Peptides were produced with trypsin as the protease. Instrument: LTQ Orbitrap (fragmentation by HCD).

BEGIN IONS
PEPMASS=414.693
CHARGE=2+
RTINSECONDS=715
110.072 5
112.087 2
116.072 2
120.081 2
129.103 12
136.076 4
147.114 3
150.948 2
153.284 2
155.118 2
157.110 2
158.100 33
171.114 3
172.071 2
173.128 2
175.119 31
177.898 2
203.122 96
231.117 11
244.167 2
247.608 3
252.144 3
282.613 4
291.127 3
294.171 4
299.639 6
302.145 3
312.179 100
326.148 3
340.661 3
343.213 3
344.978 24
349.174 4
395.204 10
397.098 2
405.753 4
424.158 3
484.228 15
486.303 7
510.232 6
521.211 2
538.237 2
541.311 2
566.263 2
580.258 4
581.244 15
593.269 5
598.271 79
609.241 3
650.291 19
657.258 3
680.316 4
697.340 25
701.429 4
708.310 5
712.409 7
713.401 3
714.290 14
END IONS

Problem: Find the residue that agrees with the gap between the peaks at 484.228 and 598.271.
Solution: The difference is 114.043, which corresponds to asparagine (N), residue mass 114.043.

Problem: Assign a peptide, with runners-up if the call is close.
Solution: MVNGDHR, probability 98%

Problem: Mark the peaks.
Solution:
ion	m/z
Imm-H	110.07
Imm-R-NH3	112.09
y(1)-H2O	157.11
NG internal	172.07
y(1)	175.12
a(2)	203.12
b(2)	231.12
y(5)-NH3^2	291.13
y(2)-H2O	294.17
y(5)^2	299.64
y(2)	312.18
y(6)-NH3^2	340.66
y(6)^2	349.17
NGDH internal	424.16
y(4)	484.23
y(5)-H2O	580.26
y(5)-NH3	581.24
y(5)	598.27
y(6)-NH3	680.32
y(6)	697.34

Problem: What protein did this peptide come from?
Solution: Histone-lysine N-methyltransferase EZH1 (EZH1, Q92800), residues 702 to 708; the same sequence is also encoded elsewhere (other genes: 1).